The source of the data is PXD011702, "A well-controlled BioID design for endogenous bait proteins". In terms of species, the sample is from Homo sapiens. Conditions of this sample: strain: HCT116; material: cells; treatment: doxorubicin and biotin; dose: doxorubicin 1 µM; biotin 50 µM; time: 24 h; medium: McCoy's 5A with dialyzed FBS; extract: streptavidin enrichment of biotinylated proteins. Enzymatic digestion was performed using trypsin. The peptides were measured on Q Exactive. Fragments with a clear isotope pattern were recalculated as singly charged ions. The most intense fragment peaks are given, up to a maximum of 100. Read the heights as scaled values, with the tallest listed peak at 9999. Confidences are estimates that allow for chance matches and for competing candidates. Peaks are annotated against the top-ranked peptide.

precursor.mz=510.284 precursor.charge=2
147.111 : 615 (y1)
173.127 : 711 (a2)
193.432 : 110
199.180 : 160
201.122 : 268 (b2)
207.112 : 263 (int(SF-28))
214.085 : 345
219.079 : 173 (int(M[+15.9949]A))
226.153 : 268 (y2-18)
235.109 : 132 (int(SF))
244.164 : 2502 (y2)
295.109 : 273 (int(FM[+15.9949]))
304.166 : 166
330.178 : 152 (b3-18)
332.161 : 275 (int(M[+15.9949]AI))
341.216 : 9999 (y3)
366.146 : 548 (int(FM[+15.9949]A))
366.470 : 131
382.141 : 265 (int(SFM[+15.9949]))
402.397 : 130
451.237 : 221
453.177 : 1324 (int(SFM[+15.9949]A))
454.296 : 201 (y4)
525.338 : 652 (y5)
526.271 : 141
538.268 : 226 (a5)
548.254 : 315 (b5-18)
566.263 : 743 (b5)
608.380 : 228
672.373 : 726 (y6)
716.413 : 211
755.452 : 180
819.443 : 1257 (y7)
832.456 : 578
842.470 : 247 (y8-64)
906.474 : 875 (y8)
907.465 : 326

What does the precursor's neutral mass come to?
1018.553 Da, where the mass equals 2 times (m/z − 1.00728).

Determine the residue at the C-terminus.
Lysine, K.

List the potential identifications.
LSFM[+15.9949]AIPPK [99%]

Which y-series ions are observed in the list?
y1, y2, y3, y4, y5, y6, y7 and y8.

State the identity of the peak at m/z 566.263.
Peak at m/z 566.263, assigned b5: the first 5 residues (LSFMA), charge 1+.

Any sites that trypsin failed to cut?
It has none.